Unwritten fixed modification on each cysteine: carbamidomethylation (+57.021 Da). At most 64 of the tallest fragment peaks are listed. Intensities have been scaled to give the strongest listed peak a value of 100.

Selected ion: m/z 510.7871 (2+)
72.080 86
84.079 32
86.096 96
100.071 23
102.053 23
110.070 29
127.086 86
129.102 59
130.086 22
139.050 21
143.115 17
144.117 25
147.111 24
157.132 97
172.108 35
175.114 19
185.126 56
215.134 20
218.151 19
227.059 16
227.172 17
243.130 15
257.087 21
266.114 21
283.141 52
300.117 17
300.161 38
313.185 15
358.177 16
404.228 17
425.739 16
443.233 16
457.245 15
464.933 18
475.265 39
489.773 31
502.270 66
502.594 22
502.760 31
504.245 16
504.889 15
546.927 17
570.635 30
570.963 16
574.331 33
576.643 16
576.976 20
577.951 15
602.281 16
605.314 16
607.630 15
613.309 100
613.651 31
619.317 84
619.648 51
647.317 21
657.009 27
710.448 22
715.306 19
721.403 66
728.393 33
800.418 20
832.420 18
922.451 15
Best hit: K[Carbamyl]QFVAWAK
Probability: 90%
Other possibilities: -
Modifications: carbamylation on K1
Chemical formula: C49H73N13O11
Calculated mass: 1019.5553 Da
Explained intensity: 28%
Bond coverage: 6 of 7
Observed mass: 1019.560 Da
What each peak is:
72.080 86 immonium V
84.079 32 immonium K-NH3
86.096 96 n/a
100.071 23 n/a
102.053 23 n/a
110.070 29 n/a
127.086 86 n/a
129.102 59 y1-H2O
130.086 22 y1-NH3
139.050 21 n/a
143.115 17 n/a
144.117 25 n/a
147.111 24 y1
157.132 97 n/a
172.108 35 n/a
175.114 19 n/a
185.126 56 n/a
215.134 20 n/a
218.151 19 y2
227.059 16 n/a
227.172 17 n/a
243.130 15 n/a
257.087 21 n/a
266.114 21 n/a
283.141 52 b2-NH3
300.117 17 n/a
300.161 38 b2
313.185 15 n/a
358.177 16 n/a
404.228 17 y3
425.739 16 n/a
443.233 16 n/a
457.245 15 n/a
464.933 18 n/a
475.265 39 y4
489.773 31 n/a
502.270 66 precursor-NH3++
502.594 22 n/a
502.760 31 n/a
504.245 16 n/a
504.889 15 n/a
546.927 17 n/a
570.635 30 n/a
570.963 16 n/a
574.331 33 y5
576.643 16 n/a
576.976 20 n/a
577.951 15 n/a
602.281 16 n/a
605.314 16 n/a
607.630 15 n/a
613.309 100 n/a
613.651 31 n/a
619.317 84 n/a
619.648 51 n/a
647.317 21 n/a
657.009 27 n/a
710.448 22 n/a
715.306 19 n/a
721.403 66 y6
728.393 33 n/a
800.418 20 n/a
832.420 18 y7-NH3
922.451 15 n/a

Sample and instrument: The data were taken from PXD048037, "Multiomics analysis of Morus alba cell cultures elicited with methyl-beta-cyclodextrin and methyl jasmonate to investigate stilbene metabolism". The sample analysed here came from Morus alba. Conditions of this sample: material: suspension culture cells; extract: total protein, phenol extraction, tryptic digest. Cleaved with trypsin. Precursors were fragmented using CID; instrument: 6550 iFunnel Q-TOF LC/MS.